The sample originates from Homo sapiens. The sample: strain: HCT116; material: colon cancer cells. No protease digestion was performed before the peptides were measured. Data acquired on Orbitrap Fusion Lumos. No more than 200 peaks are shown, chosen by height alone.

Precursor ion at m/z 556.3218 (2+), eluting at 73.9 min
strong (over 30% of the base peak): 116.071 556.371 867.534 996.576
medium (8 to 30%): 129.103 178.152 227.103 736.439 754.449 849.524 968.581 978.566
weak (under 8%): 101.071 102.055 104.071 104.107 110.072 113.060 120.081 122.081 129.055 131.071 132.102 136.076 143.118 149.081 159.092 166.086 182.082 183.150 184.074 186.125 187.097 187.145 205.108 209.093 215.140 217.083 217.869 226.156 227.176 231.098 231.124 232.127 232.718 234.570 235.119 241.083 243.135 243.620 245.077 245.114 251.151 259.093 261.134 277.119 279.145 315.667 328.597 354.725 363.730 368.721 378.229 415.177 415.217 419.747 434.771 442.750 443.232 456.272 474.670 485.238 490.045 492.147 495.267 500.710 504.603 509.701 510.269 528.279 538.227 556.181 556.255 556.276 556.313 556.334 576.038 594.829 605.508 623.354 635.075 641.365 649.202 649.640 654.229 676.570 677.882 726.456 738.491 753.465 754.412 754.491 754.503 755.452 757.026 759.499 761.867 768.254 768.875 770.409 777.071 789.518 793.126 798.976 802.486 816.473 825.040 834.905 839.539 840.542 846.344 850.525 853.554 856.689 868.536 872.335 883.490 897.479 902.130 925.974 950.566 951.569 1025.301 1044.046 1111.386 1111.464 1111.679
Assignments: 116.071 [y1 +P]; 245.114 [y2 +E]; 853.554 [y7]; 259.093 [b2 +EE]; 528.279 [b4 +LR]; 641.365 [b5 +L]; 754.449 [b6 +I]; 867.534 [b7 +L]; 996.576 [b8 +E]; 227.103 [y2-H2O]; 241.083 [b2-H2O]; 510.269 [b4-H2O]; 623.354 [b5-H2O]; 736.439 [b6-H2O]; 368.721 [b6-H2O^2+]; 849.524 [b7-H2O]; 978.566 [b8-H2O]; 102.055 [a1]; 231.098 [a2]; 726.456 [a6]; 839.539 [a7]; 968.581 [a8]; 215.140 [internal EL-CO]; 227.176 [internal LI]; 243.135 [internal EL]; 755.452 [b6 13C]; 840.542 [a7 13C]; 850.525 [b7-H2O 13C]; 868.536 [b7 13C]
Likeliest peptide: EELRLILEP
P(correct): 0.99
Next best: none
PTMs: none
Molecular formula: C50H86N12O16
Calculated monoisotopic mass: 1110.6285 Da
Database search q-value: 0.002
Source protein: Midasin (MDN1, Q9NU22)
Position in protein: 5329-5337
Residues whose order the peaks leave open: L3-R4